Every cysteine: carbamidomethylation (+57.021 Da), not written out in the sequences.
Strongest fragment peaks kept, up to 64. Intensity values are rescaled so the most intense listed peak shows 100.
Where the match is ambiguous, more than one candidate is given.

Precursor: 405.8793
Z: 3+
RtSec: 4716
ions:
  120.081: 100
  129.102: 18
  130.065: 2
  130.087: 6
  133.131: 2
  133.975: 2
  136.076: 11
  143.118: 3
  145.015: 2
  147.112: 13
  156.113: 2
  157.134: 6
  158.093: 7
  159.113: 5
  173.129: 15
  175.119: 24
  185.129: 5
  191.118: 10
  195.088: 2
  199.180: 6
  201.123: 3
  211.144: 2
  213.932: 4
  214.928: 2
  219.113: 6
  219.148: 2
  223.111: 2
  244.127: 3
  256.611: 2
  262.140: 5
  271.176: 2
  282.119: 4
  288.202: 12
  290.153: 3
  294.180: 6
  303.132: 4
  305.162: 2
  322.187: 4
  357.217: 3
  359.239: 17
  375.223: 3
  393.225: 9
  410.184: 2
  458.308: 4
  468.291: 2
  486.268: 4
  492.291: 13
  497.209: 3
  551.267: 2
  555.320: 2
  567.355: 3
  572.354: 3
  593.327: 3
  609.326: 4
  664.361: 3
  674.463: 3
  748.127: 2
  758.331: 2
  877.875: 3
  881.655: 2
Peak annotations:
m/z 175.119: y1
m/z 288.202: y2
m/z 359.239: y3
m/z 458.308: y4
m/z 572.354: y5
m/z 282.119: b3
m/z 410.184: b4
m/z 497.209: b5
m/z 758.331: b7
m/z 158.093: y1-NH3
m/z 271.176: y2-NH3
m/z 555.320: y5-NH3
m/z 157.134: int AL-CO
m/z 185.129: int AL
m/z 195.088: int GH
m/z 120.081: imm F
Peptide: SGHQSFNVALR
Probability correct: 0.99
Modified residues: none | Chemical formula: C52H82N18O16 | Theoretical neutral mass: 1214.6156 Da | Mass error: +0.4 ppm | Share of listed intensity explained: 49% | Protein match: Isocitrate dehydrogenase [NAD] subunit 1, mitochondrial (IDH1, A0A229WE94) | Organism: Aspergillus fumigatus

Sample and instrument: The sample was sourced from Aspergillus fumigatus CEA10. The sample: strain: CEA10; extract: SDS buffer extract. The peptides result from digestion with trypsin. Analysis was carried out on Q Exactive HF.